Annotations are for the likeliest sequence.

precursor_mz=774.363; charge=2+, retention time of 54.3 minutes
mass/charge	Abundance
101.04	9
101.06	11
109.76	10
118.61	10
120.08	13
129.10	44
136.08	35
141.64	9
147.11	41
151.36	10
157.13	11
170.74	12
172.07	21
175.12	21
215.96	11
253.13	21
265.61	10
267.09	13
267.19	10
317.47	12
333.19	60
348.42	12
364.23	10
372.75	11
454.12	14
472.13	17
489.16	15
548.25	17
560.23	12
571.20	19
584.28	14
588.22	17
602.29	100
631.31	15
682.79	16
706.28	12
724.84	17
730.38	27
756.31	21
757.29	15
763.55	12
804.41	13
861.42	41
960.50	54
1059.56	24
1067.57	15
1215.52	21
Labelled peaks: 147.11 y1+ +K | 333.19 y2+ +W | 602.29 y5+ +PGD | 730.38 y6+ +K | 861.42 y7+ +M | 960.50 y8+ +V | 1059.56 y9+ +V | 631.31 y11++ +SD | 172.07 b2+ +GN | 489.16 b5+ +DSD | 588.22 b6+ +V | 1215.52 b12+ | 129.10 y1-H2O+ | 584.28 y5-H2O+ | 472.13 b5-NH3+ | 571.20 b6-NH3+ | 560.23 a6+
Ranking:
  GNDSDVVMKPGDWK 99%
Mods: none
Molecular formula: C66H102N18O23S
Calculated monoisotopic mass: 1546.7086 Da
Backbone bonds with an ion: 9 of 13
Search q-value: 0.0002
Protein: RanBP2-type domain-containing protein (AXG93_115s1750, A0A176W657)
Location: 476-489
Measured neutral mass: 1546.711 Da
Order taken from the database: G1-N2, S4-D5, P10-D12

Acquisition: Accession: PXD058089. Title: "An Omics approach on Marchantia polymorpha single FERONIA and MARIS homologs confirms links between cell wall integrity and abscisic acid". The biological material was derived from Marchantia polymorpha. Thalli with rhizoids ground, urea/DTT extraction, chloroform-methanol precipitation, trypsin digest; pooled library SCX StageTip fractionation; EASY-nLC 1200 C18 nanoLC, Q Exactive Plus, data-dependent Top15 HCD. Experimental condition: run type: fraction series; material: thallus with rhizoids; pooled conditions: Tak-1, Tak-2, Mpfer-1, Mpmri-1; extract: strong cation exchange fractionation; fraction: SCX fraction 6. The enzyme used for digestion was trypsin. Peptides were fragmented with HCD and the spectra were recorded on Q Exactive Plus.